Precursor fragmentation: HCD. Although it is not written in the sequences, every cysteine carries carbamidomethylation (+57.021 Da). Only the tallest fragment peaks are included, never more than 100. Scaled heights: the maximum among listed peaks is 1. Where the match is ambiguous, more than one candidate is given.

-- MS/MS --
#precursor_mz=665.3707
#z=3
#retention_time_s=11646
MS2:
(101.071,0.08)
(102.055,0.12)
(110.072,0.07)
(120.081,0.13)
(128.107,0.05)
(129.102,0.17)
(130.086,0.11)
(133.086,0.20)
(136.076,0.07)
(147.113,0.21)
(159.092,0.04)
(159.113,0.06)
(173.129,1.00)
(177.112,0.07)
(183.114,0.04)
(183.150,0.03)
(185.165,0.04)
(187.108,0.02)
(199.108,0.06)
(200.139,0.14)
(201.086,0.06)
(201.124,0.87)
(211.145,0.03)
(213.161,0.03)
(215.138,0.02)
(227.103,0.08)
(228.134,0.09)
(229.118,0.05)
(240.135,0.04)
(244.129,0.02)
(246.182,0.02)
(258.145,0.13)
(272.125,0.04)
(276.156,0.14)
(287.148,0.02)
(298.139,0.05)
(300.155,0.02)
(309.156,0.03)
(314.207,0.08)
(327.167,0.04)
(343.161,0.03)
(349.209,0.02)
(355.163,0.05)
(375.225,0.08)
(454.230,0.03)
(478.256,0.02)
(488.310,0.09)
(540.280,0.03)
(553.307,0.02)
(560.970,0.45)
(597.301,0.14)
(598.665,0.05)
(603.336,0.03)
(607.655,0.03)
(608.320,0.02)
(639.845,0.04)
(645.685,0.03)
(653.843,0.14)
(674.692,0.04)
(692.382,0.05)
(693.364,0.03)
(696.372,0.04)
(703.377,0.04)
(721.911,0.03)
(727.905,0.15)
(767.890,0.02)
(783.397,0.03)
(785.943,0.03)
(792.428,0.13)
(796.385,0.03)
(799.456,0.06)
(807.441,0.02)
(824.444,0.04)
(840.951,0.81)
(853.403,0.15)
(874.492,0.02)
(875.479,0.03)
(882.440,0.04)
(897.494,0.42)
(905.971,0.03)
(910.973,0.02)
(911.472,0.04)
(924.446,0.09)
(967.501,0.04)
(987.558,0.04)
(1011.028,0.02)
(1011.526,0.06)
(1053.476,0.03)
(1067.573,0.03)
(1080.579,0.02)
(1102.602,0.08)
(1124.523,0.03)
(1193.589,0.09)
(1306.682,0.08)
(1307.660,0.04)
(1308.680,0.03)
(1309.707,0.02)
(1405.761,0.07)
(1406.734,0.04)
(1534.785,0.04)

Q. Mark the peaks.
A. 102.055: imm(E), 129.102: y1-H2O, 130.086: y1-NH3, 147.113: y1, 159.092: imm(W), 173.129: a2, 183.114: b2-H2O, 183.150: internal LP-CO, 185.165: internal VL-CO, 199.108: internal PE-CO, 201.086: internal EA, 201.124: b2, 211.145: internal LP, 213.161: internal VL, 227.103: internal PE, 229.118: internal DL, 258.145: y2-H2O, 276.156: y2, 298.139: internal PEA, 314.207: b3, 375.225: y3, 488.310: y4, 560.970: y14^3+, 598.665: y15^3+, 603.336: y5, 692.382: y11^2+, 696.372: internal PEALER, 727.905: y12^2+, 792.428: y13^2+, 799.456: y7, 840.951: y14^2+, 897.494: y15^2+

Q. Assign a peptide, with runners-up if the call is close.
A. TVLPEALERWPVDLVEK (secure)